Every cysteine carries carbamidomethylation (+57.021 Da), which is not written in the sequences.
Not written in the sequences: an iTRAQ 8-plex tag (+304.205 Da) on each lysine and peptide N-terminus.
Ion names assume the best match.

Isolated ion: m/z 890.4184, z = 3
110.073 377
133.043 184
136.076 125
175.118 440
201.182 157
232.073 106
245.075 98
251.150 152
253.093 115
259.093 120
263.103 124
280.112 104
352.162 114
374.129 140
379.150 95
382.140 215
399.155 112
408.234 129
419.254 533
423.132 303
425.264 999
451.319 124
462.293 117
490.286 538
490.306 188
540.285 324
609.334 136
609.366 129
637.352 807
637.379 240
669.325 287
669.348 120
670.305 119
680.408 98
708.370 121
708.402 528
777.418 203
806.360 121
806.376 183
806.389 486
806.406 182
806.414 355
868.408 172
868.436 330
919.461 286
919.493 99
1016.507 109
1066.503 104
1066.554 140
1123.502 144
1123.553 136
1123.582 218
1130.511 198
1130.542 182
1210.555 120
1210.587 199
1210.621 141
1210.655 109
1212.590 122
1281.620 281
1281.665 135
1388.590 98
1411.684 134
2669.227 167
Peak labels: 175.118 y1; 425.264 y3; 540.285 y4; 669.325 y5; 806.389 y6; 919.461 y7; 1066.554 y8; 1123.553 y9; 1210.587 y10; 1281.620 y11; 419.254 b1; 490.286 b2; 637.352 b3; 708.402 b4; 868.436 b5; 1130.511 b7; 1388.590 b9; 408.234 y3-NH3; 462.293 a2; 609.366 a3; 2669.227 prec; 232.073 int. AC; 245.075 int. DE; 251.150 int. IH; 253.093 int. DH; 423.132 int. CFD; 110.073 H immonium; 133.043 C(cam) immonium
Best candidate: NAFACFDEEASGFIHEDHLR
P(correct): 0.99
Modified residues: only the fixed ones | Formula: C110[13C]7H169N32[15N]O37S | Monoisotopic mass: 2668.2283 Da | Mass error: +1.9 ppm | Backbone bonds with an ion: 16 of 19 | Protein: EF-hand domain-containing protein (MYL9, A0ABI8AEB7) | Precursor neutral mass: 2668.233 Da | Residues whose order the peaks leave open: F6-D7, H18-L19

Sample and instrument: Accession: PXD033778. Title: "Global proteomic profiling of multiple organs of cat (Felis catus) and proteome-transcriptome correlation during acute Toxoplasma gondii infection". The specimen is from Felis catus. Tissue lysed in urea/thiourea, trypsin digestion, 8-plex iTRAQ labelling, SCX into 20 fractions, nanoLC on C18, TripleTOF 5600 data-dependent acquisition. The digesting enzyme was trypsin. Mass spectrometer used: TripleTOF 5600.